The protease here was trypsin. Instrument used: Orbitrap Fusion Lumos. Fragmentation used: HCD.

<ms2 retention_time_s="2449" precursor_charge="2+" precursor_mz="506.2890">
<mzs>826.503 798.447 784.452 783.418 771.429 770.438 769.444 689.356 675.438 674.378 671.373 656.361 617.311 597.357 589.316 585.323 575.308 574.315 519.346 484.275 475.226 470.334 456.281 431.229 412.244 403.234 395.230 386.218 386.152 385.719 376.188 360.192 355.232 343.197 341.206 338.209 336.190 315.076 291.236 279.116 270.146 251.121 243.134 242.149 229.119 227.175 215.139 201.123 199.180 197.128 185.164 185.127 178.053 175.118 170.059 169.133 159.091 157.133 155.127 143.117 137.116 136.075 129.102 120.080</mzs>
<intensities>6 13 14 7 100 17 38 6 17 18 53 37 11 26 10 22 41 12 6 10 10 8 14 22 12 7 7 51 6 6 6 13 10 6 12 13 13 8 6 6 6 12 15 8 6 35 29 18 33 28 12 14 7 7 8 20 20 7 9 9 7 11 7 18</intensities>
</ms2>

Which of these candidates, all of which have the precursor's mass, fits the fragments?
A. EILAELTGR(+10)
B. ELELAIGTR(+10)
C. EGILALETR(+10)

Candidate A. Ion matches (b and y): 8 for A, 5 for B and 3 for C.

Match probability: 0.99
Ion assignments: y(1) (185.127), y(2) (242.149), y(3) (343.197), y(4) (456.281), y(5) (585.323), y(6) (656.361), y(7) (769.444), b(2) (243.134), b(3)-H2O (338.209), a(2) (215.139)